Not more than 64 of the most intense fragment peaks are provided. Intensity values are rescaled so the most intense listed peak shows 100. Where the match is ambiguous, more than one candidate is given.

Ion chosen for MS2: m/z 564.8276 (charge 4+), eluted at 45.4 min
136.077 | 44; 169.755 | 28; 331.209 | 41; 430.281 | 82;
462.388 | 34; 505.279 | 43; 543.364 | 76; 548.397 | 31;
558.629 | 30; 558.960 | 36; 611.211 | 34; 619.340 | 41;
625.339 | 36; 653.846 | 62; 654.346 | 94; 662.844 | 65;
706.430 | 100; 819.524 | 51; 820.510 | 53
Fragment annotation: immonium Y (136.08), y3 (331.21), y4 (430.28), b11(2+) (505.28), y5 (543.36), b13(2+) (619.34), b14-H2O(2+) (653.85), b14-NH3(2+) (654.35), b14(2+) (662.84), y6 (706.43), y7 (819.52)
Best candidate: KGAGHSISTLGLDSILYLVGVR
ID confidence: probable, 90%
Modifications: none
Calculated mass: 2255.2638 Da
Precursor mass error: +7.8 ppm
Explained intensity: 71%
Measured neutral mass: 2255.281 Da
Residues whose order the peaks leave open: K1-G11, L12-D13, G20-R22

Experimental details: Proteins were cut into peptides with trypsin. Instrument: Orbitrap Exploris 480 (fragmentation by HCD).